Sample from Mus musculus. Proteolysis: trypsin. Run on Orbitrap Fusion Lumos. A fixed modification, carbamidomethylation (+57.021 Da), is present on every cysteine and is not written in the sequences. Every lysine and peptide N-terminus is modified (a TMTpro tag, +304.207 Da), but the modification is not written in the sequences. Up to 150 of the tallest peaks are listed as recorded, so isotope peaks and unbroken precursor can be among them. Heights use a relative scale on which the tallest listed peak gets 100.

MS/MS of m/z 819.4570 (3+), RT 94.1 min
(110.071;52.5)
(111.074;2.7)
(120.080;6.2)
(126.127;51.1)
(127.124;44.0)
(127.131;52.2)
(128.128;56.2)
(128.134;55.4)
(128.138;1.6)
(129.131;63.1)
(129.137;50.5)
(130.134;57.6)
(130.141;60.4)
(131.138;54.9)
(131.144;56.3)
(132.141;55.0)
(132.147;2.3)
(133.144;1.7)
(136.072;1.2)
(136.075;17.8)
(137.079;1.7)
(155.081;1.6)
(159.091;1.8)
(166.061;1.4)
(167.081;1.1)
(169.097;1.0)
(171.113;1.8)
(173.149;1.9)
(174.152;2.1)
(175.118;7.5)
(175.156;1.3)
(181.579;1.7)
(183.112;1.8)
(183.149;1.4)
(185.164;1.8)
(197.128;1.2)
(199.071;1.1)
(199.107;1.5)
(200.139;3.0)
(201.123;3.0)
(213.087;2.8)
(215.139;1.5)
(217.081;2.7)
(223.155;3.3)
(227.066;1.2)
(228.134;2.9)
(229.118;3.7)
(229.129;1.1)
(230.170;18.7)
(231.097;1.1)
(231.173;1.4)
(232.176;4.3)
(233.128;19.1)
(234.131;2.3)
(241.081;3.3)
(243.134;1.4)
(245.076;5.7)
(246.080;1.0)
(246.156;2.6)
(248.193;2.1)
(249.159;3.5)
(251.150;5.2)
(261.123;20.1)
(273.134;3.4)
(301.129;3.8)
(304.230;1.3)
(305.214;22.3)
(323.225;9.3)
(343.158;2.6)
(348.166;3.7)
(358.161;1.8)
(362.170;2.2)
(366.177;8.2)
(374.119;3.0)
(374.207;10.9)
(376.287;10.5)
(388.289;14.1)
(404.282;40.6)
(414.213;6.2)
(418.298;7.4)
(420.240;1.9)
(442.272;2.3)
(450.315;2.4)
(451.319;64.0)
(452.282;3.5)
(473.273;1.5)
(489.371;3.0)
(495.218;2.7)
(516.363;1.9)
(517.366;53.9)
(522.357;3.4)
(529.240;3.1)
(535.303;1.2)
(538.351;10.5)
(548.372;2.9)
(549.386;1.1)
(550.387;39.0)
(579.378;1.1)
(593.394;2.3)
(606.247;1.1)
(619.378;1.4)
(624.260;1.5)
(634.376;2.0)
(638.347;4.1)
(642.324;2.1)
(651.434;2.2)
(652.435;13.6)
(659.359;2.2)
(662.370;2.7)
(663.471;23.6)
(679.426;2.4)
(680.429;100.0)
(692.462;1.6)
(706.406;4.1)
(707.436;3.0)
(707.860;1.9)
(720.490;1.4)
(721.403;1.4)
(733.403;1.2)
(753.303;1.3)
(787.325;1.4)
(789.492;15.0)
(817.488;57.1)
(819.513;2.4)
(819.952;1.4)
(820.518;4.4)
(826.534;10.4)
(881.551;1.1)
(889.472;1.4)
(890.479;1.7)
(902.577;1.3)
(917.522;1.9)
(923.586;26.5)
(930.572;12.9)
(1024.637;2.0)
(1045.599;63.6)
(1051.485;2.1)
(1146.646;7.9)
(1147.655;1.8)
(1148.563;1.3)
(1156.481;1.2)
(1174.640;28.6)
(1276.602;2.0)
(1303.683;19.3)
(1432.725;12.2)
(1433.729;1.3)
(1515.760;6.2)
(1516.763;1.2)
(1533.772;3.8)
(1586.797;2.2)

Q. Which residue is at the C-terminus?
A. Lysine (K).

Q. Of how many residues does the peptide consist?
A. 15 amino acid residues.

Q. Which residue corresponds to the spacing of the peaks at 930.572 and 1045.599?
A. Delta = 115.027; match: aspartate (D) (residue mass 115.027).

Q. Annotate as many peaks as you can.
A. 451.32 [y1 +K] | 550.39 [y2 +V] | 663.47 [y3 +L] | 826.53 [y4 +Y] | 923.59 [y5 +P] | 1024.64 [y6 +T] | 404.28 [b1 +V] | 517.37 [b2 +I] | 680.43 [b3 +Y] | 817.49 [b4 +H] | 930.57 [b5 +L] | 1045.60 [b6 +D] | 1174.64 [b7 +E] | 1303.68 [b8 +E] | 1432.73 [b9 +E] | 1533.77 [b10 +T] | 707.86 [b9-18^2] | 1515.76 [b10-18] | 376.29 [a1] | 489.37 [a2] | 652.44 [a3] | 789.49 [a4] | 902.58 [a5] | 1146.65 [a7] | 171.11 [int TP-28] | 199.11 [int TP] | 201.12 [int LD-28] | 213.09 [int ET-18] | 217.08 [int DE-28] | 223.16 [int HL-28] | 227.07 [int DE-18] | 229.12 [int LD] | 231.10 [int ET] | 233.13 [int PY-28] | 245.08 [int DE] | 251.15 [int HL] | 261.12 [int PY] | 273.13 [int YH-28] | 301.13 [int YH] | 358.16 [int LDE] | 362.17 [int TPY] | 366.18 [int HLD] | 374.12 [int DEE] | 374.21 [int PYL] | 414.21 [int IYH] | 473.27 [int PYLV] | 495.22 [int HLDE] | 529.24 [int YHLD] | 110.07 [imm. H] | 136.08 [imm. Y] | 305.21 [intact tag] | 126.13 [reporter] | 127.12 [reporter] | 127.13 [reporter] | 128.13 [reporter] | 128.13 [reporter] | 128.14 [reporter] | 129.13 [reporter] | 129.14 [reporter] | 130.13 [reporter] | 130.14 [reporter] | 131.14 [reporter] | 131.14 [reporter] | 132.14 [reporter] | 132.15 [reporter] | 133.14 [reporter] | 111.07 [imm. H 13C] | 137.08 [imm. Y 13C] | 234.13 [int PY-28 13C] | 246.08 [int DE 13C] | 1147.66 [a7 13C] | 1433.73 [b9 13C] | 1516.76 [b10-18 13C]

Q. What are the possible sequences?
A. {"VIYHLDEEETPYLVK": "secure"}
Another precursor seems to contribute: LEGELALADKDVAAK, charge 3, m/z 819.16; its peaks: 522.36 [y2] | 593.39 [y3] | 692.46 [y4] | 733.40 [b4] | 917.52 [b6]